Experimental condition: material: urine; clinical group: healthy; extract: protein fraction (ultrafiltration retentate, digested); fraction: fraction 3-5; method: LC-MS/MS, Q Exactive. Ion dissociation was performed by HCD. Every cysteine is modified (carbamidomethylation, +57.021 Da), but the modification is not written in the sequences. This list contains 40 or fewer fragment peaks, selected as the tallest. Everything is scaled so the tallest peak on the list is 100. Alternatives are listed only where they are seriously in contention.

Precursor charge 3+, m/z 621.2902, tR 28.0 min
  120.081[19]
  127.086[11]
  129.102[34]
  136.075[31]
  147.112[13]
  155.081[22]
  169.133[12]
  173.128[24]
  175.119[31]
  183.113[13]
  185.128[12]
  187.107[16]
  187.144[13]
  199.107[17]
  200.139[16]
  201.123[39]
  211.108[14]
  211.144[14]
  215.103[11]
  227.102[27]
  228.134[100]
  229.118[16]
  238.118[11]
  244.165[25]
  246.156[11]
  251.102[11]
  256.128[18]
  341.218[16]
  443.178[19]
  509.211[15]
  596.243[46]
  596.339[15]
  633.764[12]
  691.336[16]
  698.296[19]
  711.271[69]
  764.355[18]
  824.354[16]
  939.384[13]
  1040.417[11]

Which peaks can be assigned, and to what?
mz,ion
175.119,y1 +R
509.211,y4 +SCS
596.243,y5 +S
711.271,y6 +D
824.354,y7 +I
939.384,y8 +D
633.764,y11++ +PET
228.134,b2 +IN
341.218,b3 +I
596.339,b6 +PGT
211.108,b2-NH3
200.139,a2
127.086,PG-CO internal
155.081,PG internal
199.107,TP internal
201.123,DI-CO internal
211.144,IP internal
227.102,PE internal
229.118,DI internal
238.118,PGT-H2O internal
256.128,PGT internal
443.178,PETD internal

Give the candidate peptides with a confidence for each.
{"INIPGTPETDIDSSCSR": 0.99}

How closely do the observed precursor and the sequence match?
theoretical_mz=621.2914; error=-1.9 ppm.